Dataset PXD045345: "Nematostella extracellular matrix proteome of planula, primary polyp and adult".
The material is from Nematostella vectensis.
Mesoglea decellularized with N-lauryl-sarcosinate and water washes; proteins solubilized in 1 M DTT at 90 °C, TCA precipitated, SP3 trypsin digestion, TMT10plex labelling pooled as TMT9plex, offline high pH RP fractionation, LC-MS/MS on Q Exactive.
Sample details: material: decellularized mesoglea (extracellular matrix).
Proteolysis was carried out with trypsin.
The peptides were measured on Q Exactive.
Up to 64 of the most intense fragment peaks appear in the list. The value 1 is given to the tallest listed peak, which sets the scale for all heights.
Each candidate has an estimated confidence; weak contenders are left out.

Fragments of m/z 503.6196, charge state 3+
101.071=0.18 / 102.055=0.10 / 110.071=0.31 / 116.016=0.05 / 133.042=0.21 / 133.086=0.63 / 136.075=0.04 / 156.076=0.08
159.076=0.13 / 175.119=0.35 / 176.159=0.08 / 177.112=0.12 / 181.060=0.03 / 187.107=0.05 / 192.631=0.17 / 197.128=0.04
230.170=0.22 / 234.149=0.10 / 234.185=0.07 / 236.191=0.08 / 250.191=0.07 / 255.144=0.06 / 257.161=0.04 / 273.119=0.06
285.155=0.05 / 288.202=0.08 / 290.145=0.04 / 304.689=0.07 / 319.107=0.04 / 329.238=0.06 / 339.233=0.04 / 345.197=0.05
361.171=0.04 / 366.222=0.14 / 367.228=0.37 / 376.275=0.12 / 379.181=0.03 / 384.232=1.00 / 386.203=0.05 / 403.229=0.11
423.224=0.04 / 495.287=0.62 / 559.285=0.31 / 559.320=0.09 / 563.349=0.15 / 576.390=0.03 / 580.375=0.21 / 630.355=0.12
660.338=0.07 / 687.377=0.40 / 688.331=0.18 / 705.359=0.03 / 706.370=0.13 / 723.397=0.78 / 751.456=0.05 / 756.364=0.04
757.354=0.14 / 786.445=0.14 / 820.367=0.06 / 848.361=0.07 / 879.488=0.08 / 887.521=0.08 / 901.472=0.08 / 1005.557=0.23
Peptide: (tmt)-HQIDVGAGVIDR (prob. 99%)
Mods: a TMT 6/10/11-plex tag on the N-terminus | Molecular formula: C62[13C]4H110N19[15N]O20 | Theoretical neutral mass: 1507.8310 Da | Share of listed intensity explained: 46% | Bond coverage: 10 of 11 | Precursor neutral mass: 1507.837 Da | Order not shown by the fragments: G8-V9
What each peak is:
- imm Q, 101.071
- imm H, 110.071
- y1, 175.119
- whole tag, 230.170
- y2-NH3, 273.119
- int(VGAG), 285.155
- y2, 290.145
- b3^2, 304.689
- a1, 339.233
- b1, 367.228
- y3-NH3, 386.203
- y3, 403.229
- b2, 495.287
- y5, 559.320
- a3, 580.375
- y6, 630.355
- y7, 687.377
- b4-NH3, 706.370
- b4, 723.397
- y8, 786.445
- b6, 879.488
- y9, 901.472